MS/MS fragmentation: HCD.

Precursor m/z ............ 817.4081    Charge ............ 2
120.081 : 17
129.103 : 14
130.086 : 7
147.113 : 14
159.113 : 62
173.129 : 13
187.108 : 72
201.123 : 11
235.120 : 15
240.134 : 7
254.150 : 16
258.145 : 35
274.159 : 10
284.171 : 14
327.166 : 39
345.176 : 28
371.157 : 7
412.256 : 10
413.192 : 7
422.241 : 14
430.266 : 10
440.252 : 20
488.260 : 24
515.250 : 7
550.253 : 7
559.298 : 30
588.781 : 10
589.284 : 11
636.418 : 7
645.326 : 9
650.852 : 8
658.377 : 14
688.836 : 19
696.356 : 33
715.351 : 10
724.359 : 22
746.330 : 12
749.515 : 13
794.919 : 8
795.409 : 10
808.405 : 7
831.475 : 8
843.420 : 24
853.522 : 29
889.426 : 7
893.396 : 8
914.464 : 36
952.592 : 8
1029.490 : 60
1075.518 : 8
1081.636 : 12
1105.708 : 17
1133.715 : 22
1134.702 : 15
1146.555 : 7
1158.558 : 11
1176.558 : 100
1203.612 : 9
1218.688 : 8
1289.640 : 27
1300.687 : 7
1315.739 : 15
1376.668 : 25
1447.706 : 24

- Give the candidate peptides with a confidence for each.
    SVASLFDAFHAGFHK - 0.99

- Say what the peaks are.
  y1	147.113
y2	284.171
y4	488.260
y5	559.298
y6	696.356
y7	843.420
y8	914.464
y9	1029.490
y9 2+	515.250
y10	1176.558
y10 2+	588.781
y11	1289.640
y11 2+	645.326
y12	1376.668
y12 2+	688.836
y13	1447.706
y13 2+	724.359
b2	187.108
b3	258.145
b4	345.176
b10	1075.518
b11	1146.555
y1-H2O	129.103
y1-NH3	130.086
y10-H2O	1158.558
y13-H2O 2+	715.351
b3-H2O	240.134
b4-H2O	327.166
b5-H2O	440.252
a2	159.113
parent-H2O 2+	808.405
internal SL-CO	173.129
internal SL	201.123
internal FHAG	413.192
immonium F	120.081
y10 2+ isotope	589.284
Another precursor seems to contribute: VRPVALIPSSIPHEVPQILINR [z=3] - b6 636.418, y7 853.522, y8 952.592, y9 1081.636, y10 1218.688, y11 1315.739